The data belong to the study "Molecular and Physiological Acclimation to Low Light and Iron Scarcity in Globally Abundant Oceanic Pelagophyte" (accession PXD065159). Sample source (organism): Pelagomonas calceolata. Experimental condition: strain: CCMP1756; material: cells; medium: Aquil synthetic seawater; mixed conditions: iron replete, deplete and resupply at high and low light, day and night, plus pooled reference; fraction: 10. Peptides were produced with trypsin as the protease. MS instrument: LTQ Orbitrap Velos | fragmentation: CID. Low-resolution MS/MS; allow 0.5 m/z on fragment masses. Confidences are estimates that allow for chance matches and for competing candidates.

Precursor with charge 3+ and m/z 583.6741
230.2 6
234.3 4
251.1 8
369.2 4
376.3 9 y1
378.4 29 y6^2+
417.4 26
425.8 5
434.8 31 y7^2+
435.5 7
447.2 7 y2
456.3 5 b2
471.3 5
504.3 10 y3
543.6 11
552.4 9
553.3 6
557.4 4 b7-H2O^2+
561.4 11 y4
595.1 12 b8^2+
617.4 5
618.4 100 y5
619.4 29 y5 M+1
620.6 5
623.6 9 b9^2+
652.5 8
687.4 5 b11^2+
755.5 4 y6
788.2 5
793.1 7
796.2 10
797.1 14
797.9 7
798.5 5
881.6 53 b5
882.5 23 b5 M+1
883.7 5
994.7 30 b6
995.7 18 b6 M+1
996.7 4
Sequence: [TMT6plex]-LIFYDLHGGGAK[TMT6plex] 99%
Calculated monoisotopic mass: 1748.0027 Da
Mass error: -1.3 ppm
Measured neutral mass: 1748.000 Da